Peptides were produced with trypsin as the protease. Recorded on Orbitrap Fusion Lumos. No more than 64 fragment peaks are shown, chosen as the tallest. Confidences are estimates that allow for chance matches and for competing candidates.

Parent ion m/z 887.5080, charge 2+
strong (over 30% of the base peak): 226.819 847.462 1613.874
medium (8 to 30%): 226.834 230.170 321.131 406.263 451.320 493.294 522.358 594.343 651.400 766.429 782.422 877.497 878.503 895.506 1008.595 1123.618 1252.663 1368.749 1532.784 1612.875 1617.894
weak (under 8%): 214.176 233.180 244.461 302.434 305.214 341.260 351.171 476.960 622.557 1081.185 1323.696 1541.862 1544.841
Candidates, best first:
#1 [TMTpro]-TSTTSLIDEAK[TMTpro] | confident
Modifications: a TMTpro tag on the N-terminus and a TMTpro tag on K11; Error: -0.1 ppm; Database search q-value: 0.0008; Peptide ends: one end was not made by the enzyme; Residues whose order the peaks leave open: T4-S5
Peaks accounted for: 451.320 [y1], 522.358 [y2], 651.400 [y3], 766.429 [y4], 1368.749 [y10], 406.263 [b1], 493.294 [b2], 594.343 [b3], 782.422 [b5], 895.506 [b6], 1008.595 [b7], 1123.618 [b8], 1252.663 [b9], 1323.696 [b10], 877.497 [b6-H2O], 878.503 [precursor-H2O++], 305.214 [whole tag]